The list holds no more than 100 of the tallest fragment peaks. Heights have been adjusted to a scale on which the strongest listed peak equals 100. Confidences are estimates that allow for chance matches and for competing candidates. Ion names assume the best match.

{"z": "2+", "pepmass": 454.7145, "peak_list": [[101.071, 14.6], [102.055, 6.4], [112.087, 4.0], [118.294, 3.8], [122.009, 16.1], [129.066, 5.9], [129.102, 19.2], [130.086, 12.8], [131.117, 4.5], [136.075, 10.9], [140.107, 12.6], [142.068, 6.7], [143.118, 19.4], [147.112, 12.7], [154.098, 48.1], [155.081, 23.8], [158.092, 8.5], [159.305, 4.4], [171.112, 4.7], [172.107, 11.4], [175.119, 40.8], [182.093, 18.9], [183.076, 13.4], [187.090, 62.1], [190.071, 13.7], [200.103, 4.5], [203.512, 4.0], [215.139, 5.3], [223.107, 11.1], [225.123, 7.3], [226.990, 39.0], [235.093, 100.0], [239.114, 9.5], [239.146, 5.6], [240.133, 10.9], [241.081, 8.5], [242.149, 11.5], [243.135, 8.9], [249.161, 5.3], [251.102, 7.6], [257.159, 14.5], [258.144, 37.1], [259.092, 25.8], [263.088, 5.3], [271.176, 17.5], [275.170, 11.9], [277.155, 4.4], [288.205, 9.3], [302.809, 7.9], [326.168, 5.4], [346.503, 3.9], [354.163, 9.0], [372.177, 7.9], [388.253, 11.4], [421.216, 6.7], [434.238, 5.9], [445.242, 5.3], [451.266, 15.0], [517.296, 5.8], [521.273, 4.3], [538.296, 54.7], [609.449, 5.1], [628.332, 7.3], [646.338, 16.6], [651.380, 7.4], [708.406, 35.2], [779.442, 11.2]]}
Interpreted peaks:
y1 +K: 147.112
y2 +Q: 275.170
y3 +L: 388.253
y4 +E: 517.296
y5 +E: 646.338
b2 +C[+45.9877]L: 263.088
y1-H2O: 129.102
y1-NH3: 130.086
y2-H2O: 257.159
y2-NH3: 258.144
y5-H2O: 628.332
a1: 122.009
a2: 235.093
int(LEE-H2O): 354.163
int(LEE): 372.177
imm. Q: 101.071
imm. E: 102.055
Match: C[+45.9877]LEELQK - 98%
Precursor mass error: +0.1 ppm
Bond coverage: 5 of 6
Source protein: Proteasome subunit beta type-2 (PSMB2, P49721)
Location: 163-169
Protein's organism: Homo sapiens
Residues whose order the peaks leave open: C1-L2

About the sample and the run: The biological source of the sample is Homo sapiens. Sample conditions: strain: HEK293T; material: whole-cell lysate; extract: none (whole-cell digest); pool: Control-PEROXO and HA-PEROXO cells combined, high pH fractionated. Protein digestion was performed with trypsin. MS/MS acquired on Q Exactive HF-X.